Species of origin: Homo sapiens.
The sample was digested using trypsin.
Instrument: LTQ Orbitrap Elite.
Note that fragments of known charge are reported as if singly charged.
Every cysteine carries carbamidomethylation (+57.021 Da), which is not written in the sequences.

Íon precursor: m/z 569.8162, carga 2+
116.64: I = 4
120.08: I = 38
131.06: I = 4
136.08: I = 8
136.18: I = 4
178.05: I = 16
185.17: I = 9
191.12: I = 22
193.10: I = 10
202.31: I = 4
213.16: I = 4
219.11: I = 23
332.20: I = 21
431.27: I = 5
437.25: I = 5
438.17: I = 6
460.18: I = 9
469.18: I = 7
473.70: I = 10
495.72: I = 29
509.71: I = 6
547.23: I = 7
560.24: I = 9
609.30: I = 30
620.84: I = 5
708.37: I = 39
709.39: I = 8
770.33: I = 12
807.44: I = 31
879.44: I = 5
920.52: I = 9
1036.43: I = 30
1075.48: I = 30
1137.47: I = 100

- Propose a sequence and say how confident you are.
  AFLVVGDVYR
Assignment confidence: confident

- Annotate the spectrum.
  m/z 120.08: imm(F)
m/z 136.08: imm(Y)
m/z 191.12: a2
m/z 219.11: b2
m/z 332.20: b3
m/z 431.27: b4
m/z 437.25: y3
m/z 609.30: y5
m/z 708.37: y6
m/z 807.44: y7
m/z 920.52: y8